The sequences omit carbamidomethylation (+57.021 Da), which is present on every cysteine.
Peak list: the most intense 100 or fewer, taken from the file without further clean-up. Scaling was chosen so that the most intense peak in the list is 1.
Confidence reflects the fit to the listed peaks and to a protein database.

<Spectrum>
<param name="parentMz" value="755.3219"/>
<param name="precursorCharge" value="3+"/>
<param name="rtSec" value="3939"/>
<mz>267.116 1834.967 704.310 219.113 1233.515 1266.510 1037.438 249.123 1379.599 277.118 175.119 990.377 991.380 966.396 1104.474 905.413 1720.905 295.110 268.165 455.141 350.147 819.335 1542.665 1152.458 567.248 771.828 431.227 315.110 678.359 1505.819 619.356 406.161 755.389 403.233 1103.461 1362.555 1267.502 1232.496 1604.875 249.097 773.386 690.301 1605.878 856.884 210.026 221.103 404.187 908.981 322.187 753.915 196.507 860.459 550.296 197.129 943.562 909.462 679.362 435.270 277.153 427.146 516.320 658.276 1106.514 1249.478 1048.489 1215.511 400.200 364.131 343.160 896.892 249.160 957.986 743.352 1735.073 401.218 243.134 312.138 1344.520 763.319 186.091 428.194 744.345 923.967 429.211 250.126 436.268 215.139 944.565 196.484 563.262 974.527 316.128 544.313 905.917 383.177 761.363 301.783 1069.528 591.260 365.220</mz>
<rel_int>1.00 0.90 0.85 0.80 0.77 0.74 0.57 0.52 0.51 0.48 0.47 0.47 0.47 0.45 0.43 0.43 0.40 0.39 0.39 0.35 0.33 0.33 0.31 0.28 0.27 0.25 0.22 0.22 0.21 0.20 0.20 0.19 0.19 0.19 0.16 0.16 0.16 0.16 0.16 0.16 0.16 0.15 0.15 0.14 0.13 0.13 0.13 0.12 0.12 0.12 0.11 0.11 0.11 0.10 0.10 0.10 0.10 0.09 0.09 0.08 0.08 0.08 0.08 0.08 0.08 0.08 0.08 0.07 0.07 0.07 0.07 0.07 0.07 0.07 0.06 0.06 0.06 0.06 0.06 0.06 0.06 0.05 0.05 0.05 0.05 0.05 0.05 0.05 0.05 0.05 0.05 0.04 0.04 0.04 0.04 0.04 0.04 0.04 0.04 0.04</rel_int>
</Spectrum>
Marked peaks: 175.119 y1 +R, 404.187 y3 +ND, 567.248 y4 +Y, 704.310 y5 +H, 819.335 y6 +D, 966.396 y7 +F, 1037.438 y8 +A, 1152.458 y9 +D, 1266.510 y10 +N, 1379.599 y11 +L, 690.301 y11²⁺, 1542.665 y12 +Y, 771.828 y12²⁺, 856.884 y14²⁺ +GL, 905.413 y15²⁺ +P, 295.110 b2 +YM, 455.141 b3 +C, 1249.478 y10-NH3, 1362.555 y11-NH3, 763.319 y12-NH3²⁺, 896.892 y15-NH3²⁺, 267.116 a2, 427.146 a3, 219.113 int(AF), 249.160 int(LY-CO), 268.165 int(PGL), 277.153 int(LY), 315.110 int(CPG), 343.160 int(LND), 428.194 int(CPGL), 431.227 int(PGLY), 544.313 int(PGLYL), 905.917 y15²⁺ 13C
Leading candidate: YMCPGLYLNDAFDHYNDR (firm, 99%)
Modifications: only the fixed ones
Theoretical neutral mass: 2262.9463 Da
Precursor mass error: -1.1 ppm
Share of listed intensity explained: 49%
Protein's organism: Sordaria macrospora
Precursor neutral mass: 2262.944 Da

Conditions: Species: Sordaria macrospora. Experimental condition: strain: R19027 (wild type); genotype: wild type; genome: PRJNA391581; material: mycelium; time: 7 days; medium: BMM liquid medium; method: trypsin digestion, pH 8. For digestion, trypsin was used.